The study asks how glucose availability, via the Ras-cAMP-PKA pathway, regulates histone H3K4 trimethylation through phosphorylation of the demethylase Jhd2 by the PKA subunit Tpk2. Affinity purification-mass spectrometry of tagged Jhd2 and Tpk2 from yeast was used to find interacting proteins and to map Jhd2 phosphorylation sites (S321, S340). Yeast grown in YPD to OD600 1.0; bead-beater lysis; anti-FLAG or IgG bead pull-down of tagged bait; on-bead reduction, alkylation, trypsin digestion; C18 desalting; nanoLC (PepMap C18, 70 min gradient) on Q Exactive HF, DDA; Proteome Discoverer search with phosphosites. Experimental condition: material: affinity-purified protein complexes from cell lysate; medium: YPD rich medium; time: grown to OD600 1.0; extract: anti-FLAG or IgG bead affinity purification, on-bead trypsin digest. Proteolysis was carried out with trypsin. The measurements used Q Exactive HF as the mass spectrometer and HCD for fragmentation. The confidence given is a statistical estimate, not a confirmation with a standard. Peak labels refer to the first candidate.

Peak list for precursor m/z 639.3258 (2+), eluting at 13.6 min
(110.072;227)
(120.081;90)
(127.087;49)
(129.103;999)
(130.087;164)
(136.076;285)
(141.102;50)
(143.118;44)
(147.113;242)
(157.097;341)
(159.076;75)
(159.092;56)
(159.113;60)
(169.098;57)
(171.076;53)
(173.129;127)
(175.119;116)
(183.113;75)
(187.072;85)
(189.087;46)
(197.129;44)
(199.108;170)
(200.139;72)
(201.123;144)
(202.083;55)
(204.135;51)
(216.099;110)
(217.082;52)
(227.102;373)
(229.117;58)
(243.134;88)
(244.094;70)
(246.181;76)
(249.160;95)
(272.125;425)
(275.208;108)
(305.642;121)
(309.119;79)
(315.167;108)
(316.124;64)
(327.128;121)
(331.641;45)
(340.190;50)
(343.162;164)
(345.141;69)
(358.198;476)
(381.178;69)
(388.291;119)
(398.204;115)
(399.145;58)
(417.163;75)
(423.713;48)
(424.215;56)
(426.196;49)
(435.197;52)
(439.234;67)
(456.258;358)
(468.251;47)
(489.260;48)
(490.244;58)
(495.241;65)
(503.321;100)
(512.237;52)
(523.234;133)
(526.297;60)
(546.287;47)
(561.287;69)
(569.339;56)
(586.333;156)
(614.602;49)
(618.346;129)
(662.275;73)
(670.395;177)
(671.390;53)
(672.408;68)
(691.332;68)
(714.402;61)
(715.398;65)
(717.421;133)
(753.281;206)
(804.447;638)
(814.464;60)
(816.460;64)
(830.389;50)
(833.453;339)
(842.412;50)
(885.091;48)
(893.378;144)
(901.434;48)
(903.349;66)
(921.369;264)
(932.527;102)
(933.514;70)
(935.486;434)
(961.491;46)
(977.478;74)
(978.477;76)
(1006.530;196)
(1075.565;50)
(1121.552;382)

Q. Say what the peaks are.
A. a2 at 129.103; y1-NH3 at 130.087; y1 at 147.113; b2 at 157.097; b3 at 272.125; y2 at 275.208; a4 at 315.167; b4 at 343.162; y3 at 388.291; int(SVDD) at 417.163; y8++ at 468.251; y4 at 503.321; y5 at 618.346; y6 at 717.421; y7 at 804.447; y8 at 935.486; y9 at 1006.530; y10 at 1121.552

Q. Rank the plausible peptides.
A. GVDAMSVDDLKK
ID confidence: very high
Competing matches: none

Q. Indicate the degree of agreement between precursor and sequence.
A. m/z (calc) = 639.3239; error = +2.9 ppm.

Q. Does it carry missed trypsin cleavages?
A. Cleavage did not occur after K11; the total is 1.

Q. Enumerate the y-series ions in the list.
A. y1, y2, y3, y4, y5, y6, y7, y8, y9 and y10.

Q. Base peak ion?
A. The m/z 129.103 peak is a2, meaning the first 2 residues (GV), charge 1+, minus CO.